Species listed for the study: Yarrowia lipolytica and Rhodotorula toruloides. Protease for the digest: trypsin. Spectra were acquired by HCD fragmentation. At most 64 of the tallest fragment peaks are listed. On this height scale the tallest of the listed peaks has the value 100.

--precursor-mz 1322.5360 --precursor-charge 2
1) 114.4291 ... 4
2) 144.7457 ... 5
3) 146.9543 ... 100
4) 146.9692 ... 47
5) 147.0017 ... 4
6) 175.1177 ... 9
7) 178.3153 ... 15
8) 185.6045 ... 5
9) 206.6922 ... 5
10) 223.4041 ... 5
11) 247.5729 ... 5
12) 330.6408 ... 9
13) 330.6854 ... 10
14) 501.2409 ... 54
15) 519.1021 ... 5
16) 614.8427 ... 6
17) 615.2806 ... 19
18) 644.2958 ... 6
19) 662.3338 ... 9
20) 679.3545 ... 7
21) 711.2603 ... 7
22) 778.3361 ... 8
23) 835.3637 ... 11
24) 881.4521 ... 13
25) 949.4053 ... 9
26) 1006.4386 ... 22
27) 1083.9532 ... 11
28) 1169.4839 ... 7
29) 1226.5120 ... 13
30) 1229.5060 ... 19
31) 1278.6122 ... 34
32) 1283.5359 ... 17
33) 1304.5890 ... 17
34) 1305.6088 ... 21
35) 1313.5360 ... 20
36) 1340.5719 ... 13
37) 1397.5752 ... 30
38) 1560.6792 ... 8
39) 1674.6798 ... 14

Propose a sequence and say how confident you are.
GEGSFGGGFSSGGYGGGGYGGGGYNPNDR (prob. 99%)

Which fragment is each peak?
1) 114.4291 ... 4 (?)
2) 144.7457 ... 5 (?)
3) 146.9543 ... 100 (?)
4) 146.9692 ... 47 (?)
5) 147.0017 ... 4 (?)
6) 175.1177 ... 9 (y1+)
7) 178.3153 ... 15 (?)
8) 185.6045 ... 5 (?)
9) 206.6922 ... 5 (?)
10) 223.4041 ... 5 (?)
11) 247.5729 ... 5 (?)
12) 330.6408 ... 9 (?)
13) 330.6854 ... 10 (?)
14) 501.2409 ... 54 (y4+)
15) 519.1021 ... 5 (?)
16) 614.8427 ... 6 (?)
17) 615.2806 ... 19 (y5+)
18) 644.2958 ... 6 (?)
19) 662.3338 ... 9 (?)
20) 679.3545 ... 7 (?)
21) 711.2603 ... 7 (?)
22) 778.3361 ... 8 (y6+)
23) 835.3637 ... 11 (y7+)
24) 881.4521 ... 13 (?)
25) 949.4053 ... 9 (y9+)
26) 1006.4386 ... 22 (y10+)
27) 1083.9532 ... 11 (y24++)
28) 1169.4839 ... 7 (y11+)
29) 1226.5120 ... 13 (y12+)
30) 1229.5060 ... 19 (y27++)
31) 1278.6122 ... 34 (?)
32) 1283.5359 ... 17 (y13+)
33) 1304.5890 ... 17 (?)
34) 1305.6088 ... 21 (?)
35) 1313.5360 ... 20 (precursor-H2O++)
36) 1340.5719 ... 13 (y14+)
37) 1397.5752 ... 30 (y15+)
38) 1560.6792 ... 8 (?)
39) 1674.6798 ... 14 (y18+)

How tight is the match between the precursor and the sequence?
The m/z calculates to 1322.5396, so the error is -2.7 ppm.

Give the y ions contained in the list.
y1, y4, y5, y6, y7, y9, y10, y11, y12, y13, y14, y15, y18, y24 and y27.

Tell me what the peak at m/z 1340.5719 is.
m/z 1340.5719, ion y14+, the last 14 residues (GGGYGGGGYNPNDR), charge 1+.

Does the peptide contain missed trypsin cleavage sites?
None.